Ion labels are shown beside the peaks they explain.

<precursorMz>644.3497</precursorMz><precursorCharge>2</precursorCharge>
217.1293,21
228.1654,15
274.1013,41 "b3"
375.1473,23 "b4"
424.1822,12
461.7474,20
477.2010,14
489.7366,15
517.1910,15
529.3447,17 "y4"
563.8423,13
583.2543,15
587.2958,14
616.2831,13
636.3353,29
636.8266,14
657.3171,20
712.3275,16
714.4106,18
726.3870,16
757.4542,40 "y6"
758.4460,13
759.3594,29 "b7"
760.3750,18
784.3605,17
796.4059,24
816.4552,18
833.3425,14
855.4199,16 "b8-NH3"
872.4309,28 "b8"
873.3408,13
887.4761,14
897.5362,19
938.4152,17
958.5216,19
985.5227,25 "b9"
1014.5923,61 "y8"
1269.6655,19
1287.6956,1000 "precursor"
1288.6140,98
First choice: SGETRLDLLQR (confidence 0.99)
Mods: none | Monoisotopic mass: 1286.6943 Da | Specificity: one end was not made by the enzyme | Stretches of unproven order: S1-E3, L6-D7, Q10-R11

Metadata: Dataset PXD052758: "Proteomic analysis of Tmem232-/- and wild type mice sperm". The sample comes from Mus musculus. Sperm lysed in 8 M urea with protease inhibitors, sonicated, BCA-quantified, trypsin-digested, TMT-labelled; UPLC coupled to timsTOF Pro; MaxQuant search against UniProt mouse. Sample conditions: material: sperm from caudal epididymis; time: 8 weeks old; multiplexed genotypes: Tmem232 knockout and wild type. The protease used was trypsin. Instrument for these spectra: timsTOF Pro. The software merged each recognised isotope cluster into one peak at charge 1.